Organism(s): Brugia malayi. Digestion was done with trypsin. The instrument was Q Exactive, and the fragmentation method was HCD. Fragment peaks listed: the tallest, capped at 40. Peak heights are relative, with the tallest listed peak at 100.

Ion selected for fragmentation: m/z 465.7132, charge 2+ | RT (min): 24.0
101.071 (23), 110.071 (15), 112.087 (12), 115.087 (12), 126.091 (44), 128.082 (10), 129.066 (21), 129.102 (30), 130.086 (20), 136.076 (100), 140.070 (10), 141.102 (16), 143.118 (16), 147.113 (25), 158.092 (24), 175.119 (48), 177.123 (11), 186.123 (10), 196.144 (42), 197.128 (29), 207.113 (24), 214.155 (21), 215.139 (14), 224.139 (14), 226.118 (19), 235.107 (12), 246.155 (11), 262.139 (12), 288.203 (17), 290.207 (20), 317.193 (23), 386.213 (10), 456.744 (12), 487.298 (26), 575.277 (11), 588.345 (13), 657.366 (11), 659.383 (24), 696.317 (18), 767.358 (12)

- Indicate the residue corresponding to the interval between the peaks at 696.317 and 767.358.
  Observed 71.041, residue mass 71.037, matched to alanine (A).

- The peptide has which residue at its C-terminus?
  Lysine, K.

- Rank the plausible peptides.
  YAYEAADK, 95%

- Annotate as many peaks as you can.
  y(1) at 147.11, y(2) at 262.14, y(6) at 696.32, y(7) at 767.36, b(2) at 235.11, y(1)-H2O at 129.10, y(1)-NH3 at 130.09, a(2) at 207.11, imm. Y at 136.08

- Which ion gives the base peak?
  Peak m/z 136.076 -> imm. Y: the immonium ion of tyrosine.

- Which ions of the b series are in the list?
  b2.